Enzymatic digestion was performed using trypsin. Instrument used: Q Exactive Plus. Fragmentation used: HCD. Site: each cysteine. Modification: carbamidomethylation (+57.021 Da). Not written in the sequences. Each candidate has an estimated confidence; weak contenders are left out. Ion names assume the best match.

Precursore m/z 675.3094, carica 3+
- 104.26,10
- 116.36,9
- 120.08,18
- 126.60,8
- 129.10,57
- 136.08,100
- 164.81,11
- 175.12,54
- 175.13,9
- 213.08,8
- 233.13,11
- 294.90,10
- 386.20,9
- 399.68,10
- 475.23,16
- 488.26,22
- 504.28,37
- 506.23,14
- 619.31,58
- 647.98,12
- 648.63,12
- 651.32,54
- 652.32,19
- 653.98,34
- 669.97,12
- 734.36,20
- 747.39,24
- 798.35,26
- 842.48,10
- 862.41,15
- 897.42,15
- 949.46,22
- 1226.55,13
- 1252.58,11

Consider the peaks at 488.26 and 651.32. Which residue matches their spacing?
gap=163.06; residue=tyrosine (Y); residue mass=163.06

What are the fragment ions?
y1 at 175.12, y4 at 504.28, y5 at 619.31, y6 at 747.39, y7 at 862.41, y8 at 949.46, y8²⁺ at 475.23, y10 at 1226.55, b4 at 488.26, b5 at 651.32, b6 at 798.35, b6²⁺ at 399.68, y3-NH3 at 386.20, b6-CH4SO at 734.36, b7-CH4SO at 897.42, parent-CH4SO³⁺ at 653.98, Y immonium at 136.08

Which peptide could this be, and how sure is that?
RPYAYM[Oxidation]YNSDKDTVER
Est. probability: 0.99